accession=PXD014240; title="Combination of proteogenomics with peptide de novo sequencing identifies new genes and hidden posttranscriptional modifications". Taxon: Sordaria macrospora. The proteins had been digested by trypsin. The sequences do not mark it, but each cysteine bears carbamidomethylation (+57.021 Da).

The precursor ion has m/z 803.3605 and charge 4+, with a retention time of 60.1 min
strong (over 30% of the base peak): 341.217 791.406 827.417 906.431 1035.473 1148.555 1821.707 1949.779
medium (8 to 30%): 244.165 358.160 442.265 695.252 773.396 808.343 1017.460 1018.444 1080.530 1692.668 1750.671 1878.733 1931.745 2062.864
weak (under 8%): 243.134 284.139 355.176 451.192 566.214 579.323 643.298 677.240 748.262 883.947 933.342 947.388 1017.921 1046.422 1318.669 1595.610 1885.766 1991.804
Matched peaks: 244.165 y2 +PK, 341.217 y3 +P, 442.265 y4 +T, 579.323 y5 +H, 791.406 y7 +PD, 906.431 y8 +D, 1035.473 y9 +E, 1148.555 y10 +L, 1318.669 y12 +GI, 355.176 b3 +APW, 933.342 b8, 1046.422 b9 +L, 1692.668 b14, 1821.707 b15 +E, 1949.779 b17 +AG, 2062.864 b18 +I, 773.396 y7-H2O, 1017.460 y9-H2O, 1018.444 y9-NH3, 1885.766 b17-CH4SO, 1931.745 b17-H2O, 243.134 internal-LE, 284.139 internal-PW, 358.160 internal-LED, 451.192 internal-PDHT, 748.262 internal-PWSM(+15.99)DD
Interpretation: APWSM(+15.99)DDNLVHCSYEAGILEDPDHTPPK
Certainty: 99%
Other possibilities: none found
Modifications: oxidation on M5 | Formula: C139H204N36O48S2 | Calculated mass: 3209.4070 Da | Precursor mass error: +1.8 ppm | Matched intensity: 79% | Bond coverage: 15 of 27 | From protein: Argininosuccinate synthase (SMACR_05724, A0A8S9A3T6) | Taxon: Sordaria macrospora | Order taken from the database: A1-W3, S4-N8, V10-Y14, P22-D23, P27-K28